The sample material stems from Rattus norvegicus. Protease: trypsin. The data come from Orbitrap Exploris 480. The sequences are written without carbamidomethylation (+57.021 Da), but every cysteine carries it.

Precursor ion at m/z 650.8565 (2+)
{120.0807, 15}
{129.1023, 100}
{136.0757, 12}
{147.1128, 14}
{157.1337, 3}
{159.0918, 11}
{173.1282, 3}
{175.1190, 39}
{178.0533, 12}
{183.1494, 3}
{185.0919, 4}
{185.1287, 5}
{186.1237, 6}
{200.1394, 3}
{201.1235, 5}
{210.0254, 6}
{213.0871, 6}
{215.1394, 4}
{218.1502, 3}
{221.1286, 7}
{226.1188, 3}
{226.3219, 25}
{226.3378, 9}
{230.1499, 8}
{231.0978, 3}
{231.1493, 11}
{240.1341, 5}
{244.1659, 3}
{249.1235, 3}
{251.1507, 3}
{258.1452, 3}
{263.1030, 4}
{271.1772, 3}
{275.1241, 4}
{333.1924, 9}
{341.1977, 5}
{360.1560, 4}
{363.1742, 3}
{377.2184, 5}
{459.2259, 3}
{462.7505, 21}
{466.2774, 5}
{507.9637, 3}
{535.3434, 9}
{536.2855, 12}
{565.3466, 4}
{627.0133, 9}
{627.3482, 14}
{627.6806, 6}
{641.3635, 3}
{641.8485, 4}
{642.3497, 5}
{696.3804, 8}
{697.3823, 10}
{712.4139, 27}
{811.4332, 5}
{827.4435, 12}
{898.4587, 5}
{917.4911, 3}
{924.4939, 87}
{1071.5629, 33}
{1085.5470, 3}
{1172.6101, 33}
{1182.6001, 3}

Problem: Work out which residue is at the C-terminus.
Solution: Residue: arginine (R).

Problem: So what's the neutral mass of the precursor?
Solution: 1299.698 Da, which is the difference m/z − 1.00728 multiplied by 2.

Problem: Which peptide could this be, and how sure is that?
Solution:
  KTFPDFVYKR, 0.99

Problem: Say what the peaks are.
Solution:
120.0807 F immonium
136.0757 Y immonium
175.1190 y1+
185.0919 internal PD-CO
213.0871 internal PD
221.1286 internal TF-CO
230.1499 b2+
249.1235 internal TF
263.1030 internal DF
360.1560 internal FPD
377.2184 b3+
459.2259 internal PDFV
462.7505 y7++
466.2774 y3+
536.2855 y8++
565.3466 y4+
641.8485 precursor-H2O++
642.3497 precursor-H2O++ M+1
712.4139 y5+
827.4435 y6+
924.4939 y7+
1071.5629 y8+
1172.6101 y9+

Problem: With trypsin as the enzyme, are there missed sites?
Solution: Missed cleavage count: 2; located after K1 and K9.

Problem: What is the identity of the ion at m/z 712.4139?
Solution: The annotation at m/z 712.4139 is y5+, which stands for the last 5 residues (FVYKR), charge 1+.